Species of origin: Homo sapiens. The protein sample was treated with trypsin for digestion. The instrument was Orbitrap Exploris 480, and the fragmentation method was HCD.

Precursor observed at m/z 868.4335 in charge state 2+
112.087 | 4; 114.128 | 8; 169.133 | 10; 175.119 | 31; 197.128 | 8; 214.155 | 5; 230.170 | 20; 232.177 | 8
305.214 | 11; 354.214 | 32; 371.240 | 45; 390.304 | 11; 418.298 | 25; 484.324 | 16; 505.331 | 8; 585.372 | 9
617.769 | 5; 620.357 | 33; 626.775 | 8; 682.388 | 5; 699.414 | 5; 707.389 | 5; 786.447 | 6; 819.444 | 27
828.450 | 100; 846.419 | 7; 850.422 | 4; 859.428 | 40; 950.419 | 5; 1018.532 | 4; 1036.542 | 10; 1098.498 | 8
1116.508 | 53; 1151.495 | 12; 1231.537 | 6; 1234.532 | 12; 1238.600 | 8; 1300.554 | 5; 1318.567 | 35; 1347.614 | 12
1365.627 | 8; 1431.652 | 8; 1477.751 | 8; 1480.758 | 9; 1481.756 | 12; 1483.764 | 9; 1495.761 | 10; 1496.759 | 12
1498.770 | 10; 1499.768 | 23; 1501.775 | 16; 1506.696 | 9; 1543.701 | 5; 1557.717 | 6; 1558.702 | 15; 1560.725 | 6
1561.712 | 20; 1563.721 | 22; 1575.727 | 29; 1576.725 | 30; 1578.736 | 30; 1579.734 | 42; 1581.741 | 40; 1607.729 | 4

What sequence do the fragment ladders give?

Precursor neutral mass is 1734.852 Da (m/z 868.4335, charge state 2+).

With water plus a proton (19.018) as the starting point, the y ladder from the C-terminus reads:
y1 175.119: +156.101 = R
y3 371.240: +196.121 = a mass that would fit P + V
y4 484.324: +113.084 = L/I
y5 585.372: +101.048 = T
y6 699.414: +114.042 = N
y7 786.447: +87.033 = S
y? 1116.508: +330.061 = an open gap
y? 1231.537: +115.029 = D
y? 1318.567: +87.030 = S
Gap from the last y ion to MH+: 417.29 = L/I with the terminal +304.21

b series, N-terminal residue first, counted from a proton (1.007):
b1 418.298: +417.291 = L/I with the terminal +304.21
b2 505.331: +87.033 = S
b3 620.357: +115.026 = D
b4 707.389: +87.032 = S
b5 950.419: +243.030 = Y(+79.97)
b7 1151.495: +201.076 = a mass that would fit N + S
b9 1365.627: +214.132 = a mass that would fit L/I + T
From the last b ion to the whole peptide (MH+ - H2O): 352.22 = an open gap

What the steps support is (tmtpro)-LSDSY(ph)SNTL[gap 196.121]R; they leave the rest open. Any L could be I.

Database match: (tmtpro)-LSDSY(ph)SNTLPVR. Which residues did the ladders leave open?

196.121 = PV (calculated 196.121)
Total: 1734.851 Da calculated, 1734.852 Da from the precursor.

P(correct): 0.99
Fragment ions: 1116.508 (y9); 371.240 (y3); 859.428 (prec-H2O 2+); 1318.567 (y11); 620.357 (b3); 354.214 (y3-NH3); 175.119 (y1); 819.444 (prec-H3PO4 2+); 418.298 (b1); 484.324 (y4); 1151.495 (b7); 1234.532 (b8-H2O); 1347.614 (b9-H2O); 390.304 (a1); 305.214 (intact tag); 169.133 (internal-PV-CO); 585.372 (y5); 505.331 (b2); 197.128 (internal-PV); 1365.627 (b9); 1098.498 (y9-H2O); 786.447 (y7); 1231.537 (y10); 699.414 (y6); 682.388 (y6-NH3); 1300.554 (y11-H2O); 950.419 (b5); 707.389 (b4); 112.087 (imm R-NH3)